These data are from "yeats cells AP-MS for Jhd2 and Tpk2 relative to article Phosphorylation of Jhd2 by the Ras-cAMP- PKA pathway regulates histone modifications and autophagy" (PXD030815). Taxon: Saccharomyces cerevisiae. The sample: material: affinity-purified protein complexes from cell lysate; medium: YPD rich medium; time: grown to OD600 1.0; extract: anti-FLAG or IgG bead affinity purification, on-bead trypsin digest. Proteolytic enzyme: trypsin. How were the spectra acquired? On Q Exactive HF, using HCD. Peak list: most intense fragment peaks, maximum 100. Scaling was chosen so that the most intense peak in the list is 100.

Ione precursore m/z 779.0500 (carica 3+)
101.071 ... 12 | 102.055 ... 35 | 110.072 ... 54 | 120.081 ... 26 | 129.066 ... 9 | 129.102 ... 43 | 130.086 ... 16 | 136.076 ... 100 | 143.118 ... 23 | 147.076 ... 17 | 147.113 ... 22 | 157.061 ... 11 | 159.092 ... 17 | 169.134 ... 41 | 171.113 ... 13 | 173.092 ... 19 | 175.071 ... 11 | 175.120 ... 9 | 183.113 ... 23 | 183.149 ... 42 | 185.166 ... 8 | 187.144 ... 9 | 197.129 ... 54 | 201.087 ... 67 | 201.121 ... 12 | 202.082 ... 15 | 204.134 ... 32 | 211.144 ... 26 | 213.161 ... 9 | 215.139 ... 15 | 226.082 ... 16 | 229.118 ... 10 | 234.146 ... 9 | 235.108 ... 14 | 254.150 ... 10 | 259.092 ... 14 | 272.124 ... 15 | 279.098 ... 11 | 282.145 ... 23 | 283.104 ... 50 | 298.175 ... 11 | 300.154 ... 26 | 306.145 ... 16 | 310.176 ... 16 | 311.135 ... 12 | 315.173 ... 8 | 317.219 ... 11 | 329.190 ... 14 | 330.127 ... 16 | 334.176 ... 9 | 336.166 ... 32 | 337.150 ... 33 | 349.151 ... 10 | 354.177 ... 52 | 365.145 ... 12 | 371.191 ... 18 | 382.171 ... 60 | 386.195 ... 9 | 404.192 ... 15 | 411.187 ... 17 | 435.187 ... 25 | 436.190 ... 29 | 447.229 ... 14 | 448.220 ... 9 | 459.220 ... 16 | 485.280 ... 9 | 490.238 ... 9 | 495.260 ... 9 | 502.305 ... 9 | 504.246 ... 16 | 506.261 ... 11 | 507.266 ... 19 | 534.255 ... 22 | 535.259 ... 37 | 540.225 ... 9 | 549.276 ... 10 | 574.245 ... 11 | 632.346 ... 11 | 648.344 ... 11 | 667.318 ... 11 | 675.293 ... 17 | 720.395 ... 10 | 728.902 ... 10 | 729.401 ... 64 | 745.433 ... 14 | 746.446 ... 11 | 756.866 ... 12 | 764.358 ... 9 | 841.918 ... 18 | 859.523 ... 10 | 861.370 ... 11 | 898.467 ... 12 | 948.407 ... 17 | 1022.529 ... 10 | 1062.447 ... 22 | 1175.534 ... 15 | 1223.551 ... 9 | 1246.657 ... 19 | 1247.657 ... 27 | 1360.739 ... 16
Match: (-17.03)-QVAEELGIHSHELELYGHYK (0.99)
Modifications: cyclisation to pyroglutamate on the N-terminus; Chemical formula: C106H155N27O33; Calculated mass: 2334.1281 Da; Mass error: +0.0 ppm; Intensity explained: 23%; Backbone bonds with an ion: 9 of 19; Species: Saccharomyces cerevisiae; Neutral mass: 2334.128 Da; Order not fixed by the main ion series: Q1-A3, G7-I8, H9-E12, L13-L15, Y16-H18
Assigned peaks:
y1	147.113
y2	310.176
y5	667.318
y8	1022.529
y12 2+	756.866
y14 2+	841.918
y15 2+	898.467
b3	282.145
b4	411.187
b5	540.225
y1-H2O	129.102
y1-NH3	130.086
y2-NH3 2+	147.076
a2	183.113
a3	254.150
imm Q	101.071
imm E	102.055
imm H	110.072
imm Y	136.076